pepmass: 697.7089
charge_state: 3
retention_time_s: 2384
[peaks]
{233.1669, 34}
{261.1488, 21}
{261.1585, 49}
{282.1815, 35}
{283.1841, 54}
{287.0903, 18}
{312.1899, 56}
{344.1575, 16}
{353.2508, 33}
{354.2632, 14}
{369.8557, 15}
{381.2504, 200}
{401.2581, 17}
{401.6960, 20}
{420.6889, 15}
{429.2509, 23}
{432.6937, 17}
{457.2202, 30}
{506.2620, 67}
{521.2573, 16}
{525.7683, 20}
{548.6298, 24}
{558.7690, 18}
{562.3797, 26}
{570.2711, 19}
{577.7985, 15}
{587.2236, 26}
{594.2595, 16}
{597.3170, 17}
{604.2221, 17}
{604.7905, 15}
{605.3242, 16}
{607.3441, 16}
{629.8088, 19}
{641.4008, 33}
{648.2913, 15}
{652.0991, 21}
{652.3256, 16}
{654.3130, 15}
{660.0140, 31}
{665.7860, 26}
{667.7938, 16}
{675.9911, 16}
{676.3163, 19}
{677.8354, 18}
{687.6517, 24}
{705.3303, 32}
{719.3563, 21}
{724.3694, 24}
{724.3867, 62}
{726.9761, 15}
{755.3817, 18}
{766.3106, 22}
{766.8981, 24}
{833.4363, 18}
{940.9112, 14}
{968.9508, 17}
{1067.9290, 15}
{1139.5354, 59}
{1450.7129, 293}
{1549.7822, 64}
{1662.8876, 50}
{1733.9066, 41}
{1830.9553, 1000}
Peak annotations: 233.17: a2 | 261.16: b2 | 282.18: internal PAL | 312.19: internal PIT | 381.25: internal PALV | 429.25: b4 | 457.22: y8++ | 570.27: y10++ | 641.40: b6 | 660.01: y18+++ | 705.33: y6 | 1139.54: y10 | 1450.71: y13 | 1549.78: y14 | 1662.89: y15 | 1733.91: y16 | 1830.96: b17
Putative peptide: IFPALVPITPEHASVEENK (confident)
Modified residues: none
Monoisotopic mass: 2090.1048 Da
Mass error: +0.0 ppm
Share of listed intensity explained: 67%
Protein match: Haloalkane dehalogenase (dhmA, B8H3S9)
Protein's organism: Caulobacter vibrioides

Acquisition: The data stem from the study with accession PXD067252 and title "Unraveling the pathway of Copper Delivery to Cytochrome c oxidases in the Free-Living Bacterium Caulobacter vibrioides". Organism: Caulobacter vibrioides NA1000. Proteolysis was carried out with trypsin. The instrument used was timsTOF Pro.